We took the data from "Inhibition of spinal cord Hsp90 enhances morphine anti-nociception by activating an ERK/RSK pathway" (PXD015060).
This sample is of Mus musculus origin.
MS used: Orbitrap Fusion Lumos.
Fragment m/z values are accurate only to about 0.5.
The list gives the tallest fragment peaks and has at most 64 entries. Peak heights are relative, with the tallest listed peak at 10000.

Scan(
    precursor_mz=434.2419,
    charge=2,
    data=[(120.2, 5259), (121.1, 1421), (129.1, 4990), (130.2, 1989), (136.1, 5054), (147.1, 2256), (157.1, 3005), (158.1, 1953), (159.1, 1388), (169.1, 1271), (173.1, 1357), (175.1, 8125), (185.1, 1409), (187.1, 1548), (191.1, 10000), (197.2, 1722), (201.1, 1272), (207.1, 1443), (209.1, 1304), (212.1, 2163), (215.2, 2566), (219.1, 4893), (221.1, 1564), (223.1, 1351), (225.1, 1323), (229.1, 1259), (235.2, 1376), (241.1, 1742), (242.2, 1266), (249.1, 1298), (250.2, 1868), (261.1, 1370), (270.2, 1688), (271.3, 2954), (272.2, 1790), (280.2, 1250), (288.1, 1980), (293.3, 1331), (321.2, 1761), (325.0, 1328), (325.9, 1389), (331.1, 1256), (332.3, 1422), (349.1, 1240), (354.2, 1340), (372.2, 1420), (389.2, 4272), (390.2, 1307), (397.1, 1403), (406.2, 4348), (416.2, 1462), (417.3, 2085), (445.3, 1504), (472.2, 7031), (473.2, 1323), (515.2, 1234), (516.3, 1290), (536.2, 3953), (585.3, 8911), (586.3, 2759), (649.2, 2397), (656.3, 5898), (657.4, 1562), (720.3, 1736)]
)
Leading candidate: FALM(ox)TLR, 99%
Formula: C39H66N10O10S | Calculated monoisotopic mass: 866.4684 Da | Protein match: Cytochrome P450 2J6 (Cyp2j6, O54750) | Taxon: Mus musculus | Precursor neutral mass: 866.469 Da
Fragment assignments: y1 (175.1), y2 (288.1), y3 (389.2), y4 (536.2), y5 (649.2), y6 (720.3), b2 (219.1), b3 (332.3), y1-H2O (157.1), y2-H2O (270.2), b2-H2O (201.1), a2 (191.1), y3 iso1 (390.2)